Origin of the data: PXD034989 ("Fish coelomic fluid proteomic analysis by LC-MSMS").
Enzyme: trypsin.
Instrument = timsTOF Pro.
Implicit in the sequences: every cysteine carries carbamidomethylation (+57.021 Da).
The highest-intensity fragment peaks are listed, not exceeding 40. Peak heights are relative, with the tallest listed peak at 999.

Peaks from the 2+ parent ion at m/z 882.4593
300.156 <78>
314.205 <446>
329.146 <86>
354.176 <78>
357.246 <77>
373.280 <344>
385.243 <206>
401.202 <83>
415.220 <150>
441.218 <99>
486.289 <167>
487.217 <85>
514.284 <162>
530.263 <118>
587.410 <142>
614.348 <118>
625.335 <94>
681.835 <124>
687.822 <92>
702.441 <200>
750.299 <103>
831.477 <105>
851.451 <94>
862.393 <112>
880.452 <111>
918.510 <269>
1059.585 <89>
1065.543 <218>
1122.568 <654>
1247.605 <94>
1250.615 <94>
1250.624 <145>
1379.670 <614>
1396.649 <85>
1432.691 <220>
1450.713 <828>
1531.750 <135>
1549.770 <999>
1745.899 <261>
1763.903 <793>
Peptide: TLVAEQGM[Oxidation]SEDTIIIK
Match probability: 99%
Mods: oxidation on M8 | Calculated monoisotopic mass: 1762.9023 Da | Precursor mass error: +1.0 ppm | Explained intensity: 77% | Cleavages seen: 11 of 15 | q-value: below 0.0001
Assigned peaks:
y14: 1549.770
y13: 1450.713
p: 1763.903
y10: 1122.568
y12: 1379.670
b3: 314.205
y3: 373.280
y8: 918.510
y13-H2O: 1432.691
y9: 1065.543
b4: 385.243
y6: 702.441
a5: 486.289
b5: 514.284
y11: 1250.624
y5: 587.410
y14-H2O: 1531.750
y7: 831.477
internal AEQ: 329.146
internal VAE: 300.156
a4: 357.246